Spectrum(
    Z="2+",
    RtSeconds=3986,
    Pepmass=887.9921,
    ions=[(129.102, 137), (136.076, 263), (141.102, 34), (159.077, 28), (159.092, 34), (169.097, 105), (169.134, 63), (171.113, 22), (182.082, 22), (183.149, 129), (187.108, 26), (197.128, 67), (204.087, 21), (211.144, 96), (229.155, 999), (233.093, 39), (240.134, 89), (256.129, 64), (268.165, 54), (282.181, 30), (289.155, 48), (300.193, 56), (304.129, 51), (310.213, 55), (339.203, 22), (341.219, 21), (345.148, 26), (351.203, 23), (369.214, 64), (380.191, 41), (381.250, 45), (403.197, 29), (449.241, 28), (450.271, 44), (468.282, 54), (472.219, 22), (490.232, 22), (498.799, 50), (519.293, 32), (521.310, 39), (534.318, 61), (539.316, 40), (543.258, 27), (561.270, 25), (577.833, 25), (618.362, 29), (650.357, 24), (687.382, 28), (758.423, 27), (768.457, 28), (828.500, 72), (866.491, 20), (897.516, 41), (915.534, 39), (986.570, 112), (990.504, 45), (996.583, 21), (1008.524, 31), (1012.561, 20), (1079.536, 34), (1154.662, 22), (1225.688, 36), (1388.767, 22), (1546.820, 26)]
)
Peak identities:
229.155  y(2)
136.076  imm(Y)
986.570  b(10)
169.097  int AP
211.144  y(2)-H2O
240.134  int APA
369.214  b(4)
256.129  b(3)
300.193  y(3)
310.213  int PIV
468.282  b(5)
381.250  int APIV
450.271  b(5)-H2O
897.516  b(9)-H2O
539.316  b(6)
915.534  b(9)
521.310  b(6)-H2O
1225.688  b(13)
141.102  int AP-CO
282.181  y(3)-H2O
403.197  int PAAY
768.457  b(8)
159.077  b(2)
1546.820  b(16)
561.270  int PAAYSA
577.833  b(12)++
351.203  b(4)-H2O
1154.662  b(12)
171.113  int VA
1388.767  b(14)
490.232  int PAAYS
341.219  a(4)
Top candidate: SAPIVAKTFAPAAYSAPL - 99%
Modifications: none; Chemical formula: C84H131N19O23; Monoisotopic mass: 1773.9665 Da; Intensity explained: 66%; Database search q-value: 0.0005; Organism: Hermetia illucens; Observed mass: 1773.970 Da

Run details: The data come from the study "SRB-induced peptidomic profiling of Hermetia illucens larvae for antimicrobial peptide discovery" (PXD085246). Sample source (organism): Hermetia illucens. Recorded for this sample: material: whole larvae; time: fifth-instar larvae, 24 h after challenge; treatment: untreated control; extract: 8 M urea lysate, ultrafiltration filtrate (peptides). The peptides under study were measured in the absence of a protease digestion step. Spectra were recorded on Q Exactive HF-X using HCD fragmentation.